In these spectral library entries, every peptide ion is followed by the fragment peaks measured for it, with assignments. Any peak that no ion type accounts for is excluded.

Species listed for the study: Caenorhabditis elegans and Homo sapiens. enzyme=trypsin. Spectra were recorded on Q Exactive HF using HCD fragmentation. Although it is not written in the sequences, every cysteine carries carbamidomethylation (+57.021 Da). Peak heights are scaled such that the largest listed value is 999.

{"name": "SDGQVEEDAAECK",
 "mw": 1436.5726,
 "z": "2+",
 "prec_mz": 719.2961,
 "mz_values": [951.3735,307.1433,203.0663,1050.4393,186.0875,147.1130,129.1027,822.3344,388.1446,578.2617,101.0714,370.1355,507.2229,436.1852,693.2870,175.0714,418.1729,933.3642,260.0885,130.0860,301.1131],
 "intensity_values": [999,995,809,694,692,654,600,488,481,432,431,407,375,343,325,303,278,277,215,202,149],
 "ann": ["y8","y2","b2","y9","internal GQ","y1","y1-H2O","y7","b4","y5","immonium Q","b4-H2O","y4","y3","y6","a2","y3-H2O","y8-H2O","b3","y1-NH3","internal DGQ"]}
Confidence: 0.99

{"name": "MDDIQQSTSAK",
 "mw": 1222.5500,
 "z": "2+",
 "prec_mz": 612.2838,
 "mz_values": [129.1025,147.1129,130.0865,86.0971,362.1017,104.0533,101.0715,218.1503,749.3817,201.1245,732.3530,88.0399,247.0750,219.0806],
 "intensity_values": [999,789,477,460,423,372,352,207,189,179,171,161,140,130],
 "ann": ["y1-H2O","y1","y1-NH3","immonium L/I","b3","immonium M","immonium Q","y2","y7","y2-NH3","y7-NH3","immonium D","b2","a2"]}
Confidence: 0.99